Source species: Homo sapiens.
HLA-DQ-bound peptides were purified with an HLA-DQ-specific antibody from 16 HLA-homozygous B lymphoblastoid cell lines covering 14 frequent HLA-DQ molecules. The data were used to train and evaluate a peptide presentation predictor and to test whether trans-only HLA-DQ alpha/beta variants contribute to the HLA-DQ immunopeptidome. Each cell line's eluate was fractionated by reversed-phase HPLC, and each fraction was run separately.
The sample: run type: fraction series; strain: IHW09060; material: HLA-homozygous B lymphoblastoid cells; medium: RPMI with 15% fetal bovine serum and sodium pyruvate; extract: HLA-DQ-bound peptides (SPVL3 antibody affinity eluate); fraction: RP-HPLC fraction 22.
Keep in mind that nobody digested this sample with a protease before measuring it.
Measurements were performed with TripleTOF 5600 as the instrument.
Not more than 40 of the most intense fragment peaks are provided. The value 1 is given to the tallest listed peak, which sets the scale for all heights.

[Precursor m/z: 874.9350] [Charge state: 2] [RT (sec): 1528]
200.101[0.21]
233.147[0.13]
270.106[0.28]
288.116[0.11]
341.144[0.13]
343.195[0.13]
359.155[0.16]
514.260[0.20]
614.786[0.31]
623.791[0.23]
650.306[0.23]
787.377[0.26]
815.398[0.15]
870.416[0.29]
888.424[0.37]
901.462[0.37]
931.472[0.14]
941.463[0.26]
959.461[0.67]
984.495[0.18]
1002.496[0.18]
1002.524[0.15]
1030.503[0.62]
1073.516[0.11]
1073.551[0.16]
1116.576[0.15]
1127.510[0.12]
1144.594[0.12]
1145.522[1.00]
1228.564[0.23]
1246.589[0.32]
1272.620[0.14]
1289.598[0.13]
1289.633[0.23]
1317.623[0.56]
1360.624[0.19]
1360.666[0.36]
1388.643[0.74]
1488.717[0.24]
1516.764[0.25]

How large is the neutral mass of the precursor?
Subtract 1.00728 from the m/z and multiply the result by 2: 1747.855 Da.

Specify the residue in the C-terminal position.
Threonine (T)

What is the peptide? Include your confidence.
1) EDLRSWTAADTAAQIT	0.99

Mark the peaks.
233.147 y2, 514.260 b4, 787.377 b6, 888.424 b7, 959.461 b8, 1030.503 b9, 1145.522 b10, 1246.589 b11, 623.791 b11++, 1317.623 b12, 1388.643 b13, 815.398 b15++, 343.195 y3-H2O, 870.416 b7-H2O, 941.463 b8-H2O, 1127.510 b10-H2O, 1228.564 b11-H2O, 614.786 b11-H2O++, 650.306 b12-H2O++, 931.472 a8, 1002.496 a9, 1289.633 a12, 1360.666 a13, 200.101 int. AQ, 270.106 int. ADT-H2O, 288.116 int. ADT, 359.155 int. TAAD

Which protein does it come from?
HLA class I histocompatibility antigen, B alpha chain (HLA-B, P01889), residues 152 to 167; number of other genes with the same peptide: 1.

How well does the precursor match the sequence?
The m/z should be 874.9261 in theory, so the error is +10.1 ppm.

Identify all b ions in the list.
b4, b6, b7, b8, b9, b10, b11, b12, b13 and b15.

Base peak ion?
m/z 1145.522 represents b10, namely the first 10 residues (EDLRSWTAAD), charge 1+.